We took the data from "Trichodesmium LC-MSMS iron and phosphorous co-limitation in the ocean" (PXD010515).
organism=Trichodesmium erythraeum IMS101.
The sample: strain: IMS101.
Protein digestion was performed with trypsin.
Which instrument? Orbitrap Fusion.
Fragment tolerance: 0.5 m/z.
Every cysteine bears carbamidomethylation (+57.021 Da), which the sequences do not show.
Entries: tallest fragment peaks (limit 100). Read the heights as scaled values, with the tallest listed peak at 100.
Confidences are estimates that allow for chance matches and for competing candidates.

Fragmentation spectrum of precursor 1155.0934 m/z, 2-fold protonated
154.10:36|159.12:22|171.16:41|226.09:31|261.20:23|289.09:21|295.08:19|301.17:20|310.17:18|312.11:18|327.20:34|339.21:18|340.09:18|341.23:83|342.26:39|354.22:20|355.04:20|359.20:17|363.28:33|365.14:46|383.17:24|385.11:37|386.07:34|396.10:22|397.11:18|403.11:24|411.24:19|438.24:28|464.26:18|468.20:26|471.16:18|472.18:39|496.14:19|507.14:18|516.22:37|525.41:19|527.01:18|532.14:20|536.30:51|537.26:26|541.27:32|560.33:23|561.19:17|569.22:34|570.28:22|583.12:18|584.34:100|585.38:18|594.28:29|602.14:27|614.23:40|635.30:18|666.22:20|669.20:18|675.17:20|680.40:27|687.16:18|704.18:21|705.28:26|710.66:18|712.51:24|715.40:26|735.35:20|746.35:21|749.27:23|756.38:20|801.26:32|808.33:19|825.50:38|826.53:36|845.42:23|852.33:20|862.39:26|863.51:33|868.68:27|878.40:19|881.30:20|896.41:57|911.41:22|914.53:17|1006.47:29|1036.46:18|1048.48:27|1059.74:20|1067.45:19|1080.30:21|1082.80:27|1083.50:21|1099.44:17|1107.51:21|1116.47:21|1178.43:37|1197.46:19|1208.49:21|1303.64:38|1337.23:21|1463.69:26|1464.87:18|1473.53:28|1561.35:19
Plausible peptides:
1. QCNLTSCSMFLAALKPQLVK | 98%
Theoretical neutral mass: 2308.1742 Da
Mass error: -0.8 ppm
Explained intensity: 24%
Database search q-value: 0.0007
Taxon: Trichodesmium erythraeum
Neutral mass: 2308.172 Da
Interpreted peaks:
359.20	y3
584.34	y5
712.51	y6
825.50	y7
896.41	y8
541.27	y10++
614.23	y11++
289.09	b2
403.11	b3
516.22	b4
704.18	b6
863.51	b15++
341.23	y3-H2O
385.11	b3-H2O
687.16	b6-NH3
261.20	a2
585.38	y5 isotope